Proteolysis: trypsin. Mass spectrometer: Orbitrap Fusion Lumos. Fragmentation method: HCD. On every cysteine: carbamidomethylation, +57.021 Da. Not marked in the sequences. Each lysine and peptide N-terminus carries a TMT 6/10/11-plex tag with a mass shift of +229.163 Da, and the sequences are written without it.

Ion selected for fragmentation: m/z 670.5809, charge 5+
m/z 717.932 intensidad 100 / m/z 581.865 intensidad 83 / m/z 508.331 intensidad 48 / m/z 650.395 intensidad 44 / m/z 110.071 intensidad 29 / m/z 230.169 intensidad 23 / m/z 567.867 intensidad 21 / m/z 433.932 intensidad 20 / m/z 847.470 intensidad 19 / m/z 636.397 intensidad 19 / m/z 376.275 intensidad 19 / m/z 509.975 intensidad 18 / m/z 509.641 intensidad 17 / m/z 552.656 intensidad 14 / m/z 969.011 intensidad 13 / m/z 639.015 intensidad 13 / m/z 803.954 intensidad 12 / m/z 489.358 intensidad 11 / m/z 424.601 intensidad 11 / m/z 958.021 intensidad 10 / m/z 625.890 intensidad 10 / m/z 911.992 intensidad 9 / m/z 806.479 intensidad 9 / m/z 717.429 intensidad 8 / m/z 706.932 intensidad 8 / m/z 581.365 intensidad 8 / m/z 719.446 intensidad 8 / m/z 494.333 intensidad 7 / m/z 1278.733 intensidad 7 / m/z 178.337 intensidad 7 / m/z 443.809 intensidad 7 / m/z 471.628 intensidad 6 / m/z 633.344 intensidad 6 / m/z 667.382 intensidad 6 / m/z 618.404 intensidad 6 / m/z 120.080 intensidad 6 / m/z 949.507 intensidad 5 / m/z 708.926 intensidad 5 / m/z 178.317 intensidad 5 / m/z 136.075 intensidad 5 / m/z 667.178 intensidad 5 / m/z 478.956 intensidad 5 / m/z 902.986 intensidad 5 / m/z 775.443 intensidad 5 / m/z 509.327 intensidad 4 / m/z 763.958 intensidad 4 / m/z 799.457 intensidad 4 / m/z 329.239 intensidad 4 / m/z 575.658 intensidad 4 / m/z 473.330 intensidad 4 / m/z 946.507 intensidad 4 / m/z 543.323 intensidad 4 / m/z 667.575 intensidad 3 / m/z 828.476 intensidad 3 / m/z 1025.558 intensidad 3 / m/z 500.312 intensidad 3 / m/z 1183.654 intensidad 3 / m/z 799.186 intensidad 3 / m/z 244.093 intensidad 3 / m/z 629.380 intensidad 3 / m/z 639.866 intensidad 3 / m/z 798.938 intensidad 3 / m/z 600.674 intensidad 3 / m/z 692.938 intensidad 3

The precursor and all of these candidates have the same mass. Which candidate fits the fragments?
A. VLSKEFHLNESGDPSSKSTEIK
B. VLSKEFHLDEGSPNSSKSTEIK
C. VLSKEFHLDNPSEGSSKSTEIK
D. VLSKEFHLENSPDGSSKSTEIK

Option: A; peptide: VLSKEFHLNESGDPSSKSTEIK.

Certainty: 0.99
Fragment annotation:
m/z 376.28: y1 +K
m/z 489.36: y2 +I
m/z 618.40: y3 +E
m/z 719.45: y4 +T
m/z 806.48: y5 +S
m/z 625.89: y7++ +SK
m/z 717.93: y9++ +PS
m/z 478.96: y9+++
m/z 775.44: y10++ +D
m/z 803.95: y11++ +G
m/z 847.47: y12++ +S
m/z 911.99: y13++ +E
m/z 969.01: y14++ +N
m/z 1025.56: y15++ +L
m/z 329.24: b1 +V
m/z 443.81: b4++ +LSK
m/z 508.33: b5++ +E
m/z 581.87: b6++ +F
m/z 650.40: b7++ +H
m/z 433.93: b7+++
m/z 706.93: b8++ +L
m/z 471.63: b8+++
m/z 763.96: b9++ +N
m/z 509.64: b9+++
m/z 828.48: b10++ +E
m/z 552.66: b10+++
m/z 600.67: b12+++ +SG
m/z 958.02: b13++ +D
m/z 639.02: b13+++
m/z 708.93: y9-H2O++
m/z 902.99: y13-H2O++
m/z 949.51: b13-NH3++
m/z 667.18: precursor-NH3^5
m/z 244.09: int(NE)
m/z 629.38: int(PSSK)
m/z 110.07: H immonium
m/z 120.08: F immonium
m/z 230.17: tag ion
m/z 509.98: b9+++ M+1
m/z 667.38: precursor-NH3^5 M+1